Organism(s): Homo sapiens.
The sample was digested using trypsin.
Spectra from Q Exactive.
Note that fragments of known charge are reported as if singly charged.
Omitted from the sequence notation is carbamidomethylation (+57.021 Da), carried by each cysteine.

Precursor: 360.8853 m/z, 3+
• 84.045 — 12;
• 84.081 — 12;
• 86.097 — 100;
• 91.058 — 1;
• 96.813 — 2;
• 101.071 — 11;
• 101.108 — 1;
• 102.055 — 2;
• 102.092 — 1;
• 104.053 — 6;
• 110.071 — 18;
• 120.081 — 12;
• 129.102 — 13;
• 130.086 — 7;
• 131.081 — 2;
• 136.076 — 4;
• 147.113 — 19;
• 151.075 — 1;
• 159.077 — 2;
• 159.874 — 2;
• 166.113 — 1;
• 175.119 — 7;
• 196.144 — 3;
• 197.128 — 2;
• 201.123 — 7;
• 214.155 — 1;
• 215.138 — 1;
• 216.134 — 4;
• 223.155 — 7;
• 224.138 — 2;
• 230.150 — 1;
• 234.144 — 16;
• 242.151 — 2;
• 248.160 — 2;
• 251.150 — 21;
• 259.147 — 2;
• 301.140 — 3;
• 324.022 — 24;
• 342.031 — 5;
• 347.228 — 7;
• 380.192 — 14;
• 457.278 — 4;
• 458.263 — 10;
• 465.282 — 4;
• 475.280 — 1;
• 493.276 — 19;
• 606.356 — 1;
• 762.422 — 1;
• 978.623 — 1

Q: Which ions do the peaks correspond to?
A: 84.045 [immonium E-H2O] | 84.081 [immonium K-NH3] | 86.097 [immonium L/I] | 101.071 [immonium Q] | 101.108 [immonium K] | 102.055 [immonium E] | 110.071 [immonium H] | 129.102 [y1-H2O] | 130.086 [y1-NH3] | 147.113 [y1] | 201.123 [int. LS] | 214.155 [int. LQ-CO] | 216.134 [y2-H2O] | 223.155 [a2] | 234.144 [y2] | 242.151 [int. LQ] | 251.150 [b2] | 347.228 [y3] | 380.192 [b3] | 457.278 [y4-H2O] | 458.263 [y4-NH3] | 465.282 [a4] | 493.276 [b4] | 606.356 [b5]

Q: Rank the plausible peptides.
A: HLEILQLSK
Match confidence: 0.99
Competing matches: nothing close

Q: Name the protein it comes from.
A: Leucine-rich repeat-containing protein 4B (LRRC4B, Q9NT99), residues 111 to 119.

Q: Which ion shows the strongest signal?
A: The ion immonium L/I accounts for m/z 86.097: the immonium ion of leucine or isoleucine.

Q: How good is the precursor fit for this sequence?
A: The theoretical m/z is 360.8852, which gives an error of +0.2 ppm.